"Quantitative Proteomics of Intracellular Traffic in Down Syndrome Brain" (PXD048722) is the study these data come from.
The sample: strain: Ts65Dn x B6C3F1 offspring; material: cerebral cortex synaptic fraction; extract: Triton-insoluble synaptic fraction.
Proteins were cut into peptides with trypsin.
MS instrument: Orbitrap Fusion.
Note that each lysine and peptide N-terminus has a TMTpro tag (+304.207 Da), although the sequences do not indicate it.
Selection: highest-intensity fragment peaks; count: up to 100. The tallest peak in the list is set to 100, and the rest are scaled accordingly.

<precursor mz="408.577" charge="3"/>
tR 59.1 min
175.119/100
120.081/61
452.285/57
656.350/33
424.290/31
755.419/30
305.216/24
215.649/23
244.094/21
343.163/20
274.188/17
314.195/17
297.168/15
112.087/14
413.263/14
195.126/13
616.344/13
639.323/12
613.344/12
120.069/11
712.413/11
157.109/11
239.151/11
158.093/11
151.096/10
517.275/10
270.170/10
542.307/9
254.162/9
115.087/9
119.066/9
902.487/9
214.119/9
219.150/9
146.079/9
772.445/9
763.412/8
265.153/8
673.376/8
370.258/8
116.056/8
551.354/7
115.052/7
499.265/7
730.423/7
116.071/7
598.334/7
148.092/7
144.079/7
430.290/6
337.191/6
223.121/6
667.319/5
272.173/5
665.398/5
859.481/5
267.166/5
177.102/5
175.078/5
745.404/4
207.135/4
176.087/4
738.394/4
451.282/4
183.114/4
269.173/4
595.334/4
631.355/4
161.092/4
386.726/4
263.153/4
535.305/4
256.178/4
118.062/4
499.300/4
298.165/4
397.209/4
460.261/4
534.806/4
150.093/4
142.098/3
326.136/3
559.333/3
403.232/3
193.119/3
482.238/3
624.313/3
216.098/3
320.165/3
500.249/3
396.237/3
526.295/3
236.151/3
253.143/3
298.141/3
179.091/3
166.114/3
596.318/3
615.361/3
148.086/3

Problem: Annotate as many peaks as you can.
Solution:
- y1 +R, 175.119
- y2++ +R, 166.114
- y3 +V, 430.290
- y3++, 215.649
- y4 +E, 559.333
- y5 +N, 673.376
- y5++, 337.191
- y6 +V, 772.445
- y6++, 386.726
- b1 +F, 452.285
- b2 +V, 551.354
- b3 +N, 665.398
- y1-H2O, 157.109
- y1-NH3, 158.093
- y2-NH3, 314.195
- y3-NH3, 413.263
- y3-NH3++, 207.135
- y4-NH3, 542.307
- y5-NH3, 656.350
- y6-NH3, 755.419
- a1, 424.290
- int. VN, 214.119
- int. NE-CO, 216.098
- int. NE, 244.094
- int. VR, 256.178
- int. VNE, 343.163
- int. NEVR, 499.265
- R-NH3 immonium, 112.087
- F immonium, 120.081
- cleaved tag, 305.216

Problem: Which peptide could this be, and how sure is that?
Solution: FVNEVRR [99%]

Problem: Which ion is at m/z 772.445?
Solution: What appears at m/z 772.445 is y6, namely the last 6 residues (VNEVRR), charge 1+.

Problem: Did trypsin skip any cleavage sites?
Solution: 1 left uncut: after R6.